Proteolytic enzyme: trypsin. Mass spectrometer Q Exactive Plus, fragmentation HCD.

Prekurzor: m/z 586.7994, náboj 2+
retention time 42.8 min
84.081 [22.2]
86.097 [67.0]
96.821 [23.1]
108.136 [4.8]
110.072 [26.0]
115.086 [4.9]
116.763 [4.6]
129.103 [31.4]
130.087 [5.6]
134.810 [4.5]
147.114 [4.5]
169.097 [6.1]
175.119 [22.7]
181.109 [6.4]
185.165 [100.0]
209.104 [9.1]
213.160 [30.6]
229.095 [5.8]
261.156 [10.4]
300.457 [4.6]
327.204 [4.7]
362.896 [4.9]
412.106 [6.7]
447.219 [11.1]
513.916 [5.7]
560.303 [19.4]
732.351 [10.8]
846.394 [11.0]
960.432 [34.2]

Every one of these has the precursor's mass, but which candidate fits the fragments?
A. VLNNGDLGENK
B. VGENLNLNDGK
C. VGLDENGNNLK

A. For the b and y ions, the match counts are 9 for A, 1 for B and 1 for C.

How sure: very high, 99%
Fragment ions: 147.114 = y1 +K; 261.156 = y2 +N; 447.219 = y4 +GE; 560.303 = y5 +L; 732.351 = y7 +GD; 846.394 = y8 +N; 960.432 = y9 +N; 213.160 = b2 +VL; 327.204 = b3 +N; 129.103 = y1-18; 130.087 = y1-17; 185.165 = a2; 229.095 = internal NN; 84.081 = K-17 immonium; 86.097 = L/I immonium